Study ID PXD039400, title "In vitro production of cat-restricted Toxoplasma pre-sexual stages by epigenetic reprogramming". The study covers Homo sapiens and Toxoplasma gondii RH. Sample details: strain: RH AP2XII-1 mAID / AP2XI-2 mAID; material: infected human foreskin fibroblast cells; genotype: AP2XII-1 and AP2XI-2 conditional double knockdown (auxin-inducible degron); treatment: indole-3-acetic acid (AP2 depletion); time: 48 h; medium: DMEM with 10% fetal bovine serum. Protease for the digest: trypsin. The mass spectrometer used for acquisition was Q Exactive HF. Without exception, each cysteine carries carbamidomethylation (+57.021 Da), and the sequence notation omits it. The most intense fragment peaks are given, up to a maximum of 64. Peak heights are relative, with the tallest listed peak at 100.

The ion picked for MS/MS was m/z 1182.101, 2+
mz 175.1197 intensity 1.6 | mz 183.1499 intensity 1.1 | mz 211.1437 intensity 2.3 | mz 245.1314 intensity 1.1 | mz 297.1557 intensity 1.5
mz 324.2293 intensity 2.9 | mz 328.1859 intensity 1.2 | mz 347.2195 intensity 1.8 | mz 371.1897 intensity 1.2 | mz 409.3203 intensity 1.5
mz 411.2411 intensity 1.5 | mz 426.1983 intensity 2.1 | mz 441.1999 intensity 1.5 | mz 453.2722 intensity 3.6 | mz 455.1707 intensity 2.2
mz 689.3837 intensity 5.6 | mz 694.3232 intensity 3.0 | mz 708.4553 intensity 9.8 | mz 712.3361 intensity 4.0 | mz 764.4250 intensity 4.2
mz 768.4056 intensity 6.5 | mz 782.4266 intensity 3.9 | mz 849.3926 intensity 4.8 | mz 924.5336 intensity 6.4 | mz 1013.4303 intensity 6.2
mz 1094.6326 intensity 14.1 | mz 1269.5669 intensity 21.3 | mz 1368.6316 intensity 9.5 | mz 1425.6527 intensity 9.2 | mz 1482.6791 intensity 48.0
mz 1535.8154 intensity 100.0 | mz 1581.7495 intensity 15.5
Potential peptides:
* LPLLESEVGGVCLFESNAICR - 90%
Mods: only the fixed ones; Theoretical neutral mass: 2362.1661 Da; Protein: Elongation factor 1-gamma, putative (BN1205_007630, B9Q2T3); Organism: Toxoplasma gondii
Assignments: 1482.6791 = y13+; 1269.5669 = y10+; 1581.7495 = y14+; 1368.6316 = y11+; 1425.6527 = y12+; 849.3926 = y7+; 764.4250 = b7-H2O+; 782.4266 = b7+; 453.2722 = internal PLLE; 324.2293 = b3+; 211.1437 = b2+; 175.1197 = y1+; 183.1499 = a2+